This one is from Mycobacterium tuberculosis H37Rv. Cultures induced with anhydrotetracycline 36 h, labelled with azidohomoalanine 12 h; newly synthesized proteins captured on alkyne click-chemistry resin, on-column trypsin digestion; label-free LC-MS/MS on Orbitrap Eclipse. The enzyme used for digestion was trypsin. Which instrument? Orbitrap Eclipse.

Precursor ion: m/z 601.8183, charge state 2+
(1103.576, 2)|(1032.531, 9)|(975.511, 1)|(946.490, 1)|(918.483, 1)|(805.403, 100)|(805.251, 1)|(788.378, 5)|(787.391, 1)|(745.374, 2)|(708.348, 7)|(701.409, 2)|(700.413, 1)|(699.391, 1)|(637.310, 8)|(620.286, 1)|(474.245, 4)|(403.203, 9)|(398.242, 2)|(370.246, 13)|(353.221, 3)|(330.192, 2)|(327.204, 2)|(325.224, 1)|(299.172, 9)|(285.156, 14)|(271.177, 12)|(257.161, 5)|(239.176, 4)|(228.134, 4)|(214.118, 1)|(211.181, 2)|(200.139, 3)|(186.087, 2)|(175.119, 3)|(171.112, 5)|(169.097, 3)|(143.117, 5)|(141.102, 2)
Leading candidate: VAGGIPAYGNQR [99%]
Formula: C52H83N17O16; Calculated monoisotopic mass: 1201.6204 Da; Precursor error: +1.4 ppm; Backbone bonds with an ion: 9 of 11; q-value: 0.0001; Protein match: Conserved protein (Rv0925c, I6Y946); Position in protein: 217-228; Species: Mycobacterium tuberculosis; Order taken from the database: G9-Q11
Labelled peaks: 141.102 -> int PA-CO | 143.117 -> a2 | 169.097 -> int PA | 171.112 -> b2 | 175.119 -> y1 | 186.087 -> int AGG | 200.139 -> a3 | 228.134 -> b3 | 257.161 -> a4 | 285.156 -> b4 | 299.172 -> int AGGI | 370.246 -> a5 | 398.242 -> b5 | 403.203 -> y7++ | 474.245 -> y4 | 620.286 -> y5-NH3 | 637.310 -> y5 | 708.348 -> y6 | 788.378 -> y7-NH3 | 805.403 -> y7 | 918.483 -> y8 | 975.511 -> y9 | 1032.531 -> y10 | 1103.576 -> y11